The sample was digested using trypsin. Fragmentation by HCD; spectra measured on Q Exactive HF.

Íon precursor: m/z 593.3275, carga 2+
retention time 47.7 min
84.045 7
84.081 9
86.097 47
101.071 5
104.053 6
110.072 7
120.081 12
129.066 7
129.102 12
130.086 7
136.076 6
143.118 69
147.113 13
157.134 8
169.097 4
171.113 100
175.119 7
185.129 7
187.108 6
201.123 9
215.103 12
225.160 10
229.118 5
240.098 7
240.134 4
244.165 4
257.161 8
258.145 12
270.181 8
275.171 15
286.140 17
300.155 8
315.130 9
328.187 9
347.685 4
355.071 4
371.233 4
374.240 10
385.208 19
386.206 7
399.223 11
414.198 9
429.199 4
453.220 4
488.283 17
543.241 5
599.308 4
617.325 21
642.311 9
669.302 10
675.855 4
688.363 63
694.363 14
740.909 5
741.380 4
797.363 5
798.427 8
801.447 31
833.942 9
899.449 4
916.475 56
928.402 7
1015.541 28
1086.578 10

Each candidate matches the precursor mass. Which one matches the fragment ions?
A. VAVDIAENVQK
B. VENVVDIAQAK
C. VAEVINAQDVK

Option: A; peptide: VAVDIAENVQK.

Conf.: near certain
Fragment annotation:
147.113  y1
275.171  y2
374.240  y3
488.283  y4
617.325  y5
688.363  y6
801.447  y7
916.475  y8
1015.541  y9
1086.578  y10
171.113  b2
270.181  b3
385.208  b4
129.102  y1-H2O
130.086  y1-NH3
257.161  y2-H2O
258.145  y2-NH3
899.449  y8-NH3
143.118  a2
157.134  int. IA-CO
185.129  int. IA
187.108  int. VD-CO
201.123  int. DI-CO
215.103  int. VD
229.118  int. DI
286.140  int. AVD
300.155  int. DIA
315.130  int. AEN
328.187  int. VDI
399.223  int. AVDI
414.198  int. AENV
429.199  int. DIAE
84.045  imm. E-H2O
84.081  imm. K-NH3
86.097  imm. L/I
101.071  imm. Q